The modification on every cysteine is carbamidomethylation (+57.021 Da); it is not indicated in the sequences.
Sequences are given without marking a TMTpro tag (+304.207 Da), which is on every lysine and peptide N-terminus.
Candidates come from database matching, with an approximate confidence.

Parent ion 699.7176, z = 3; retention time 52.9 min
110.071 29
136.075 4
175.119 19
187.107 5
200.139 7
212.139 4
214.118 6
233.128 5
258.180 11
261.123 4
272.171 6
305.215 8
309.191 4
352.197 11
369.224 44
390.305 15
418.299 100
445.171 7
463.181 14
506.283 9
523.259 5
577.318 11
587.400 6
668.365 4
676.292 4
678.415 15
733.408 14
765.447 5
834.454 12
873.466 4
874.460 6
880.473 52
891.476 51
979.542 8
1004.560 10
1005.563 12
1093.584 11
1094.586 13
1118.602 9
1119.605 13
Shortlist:
  IPYSDVNIGTGVAHPPR (prob. 0.99)
Calculated mass: 2096.1339 Da
Precursor error: -1.4 ppm
Matched intensity: 89%
Backbone bonds with an ion: 14 of 16
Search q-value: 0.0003
Protein match: Endoplasmic reticulum mannosyl-oligosaccharide 1,2-alpha-mannosidase (MAN1B1, Q9UKM7)
Identified fragments: 110.071 H immonium, 136.075 Y immonium, 175.119 y1, 214.118 int(VN), 233.128 int(PY-CO), 261.123 int(PY), 272.171 y2, 305.215 intact tag, 352.197 y3-NH3, 369.224 y3, 390.305 a1, 418.299 b1, 463.181 int(PYSD), 506.283 y4, 577.318 y5, 676.292 int(PYSDVN), 678.415 b3, 733.408 y7, 765.447 b4, 834.454 y8, 873.466 y9-H2O, 874.460 y9-NH3, 880.473 b5, 891.476 y9, 979.542 b6, 1004.560 y10, 1005.563 y10 iso1, 1093.584 b7, 1094.586 b7 iso1, 1118.602 y11

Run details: The sample was obtained from Homo sapiens. Conditions of this sample: material: cells. Proteolytic enzyme: trypsin. Fragmentation technique: HCD.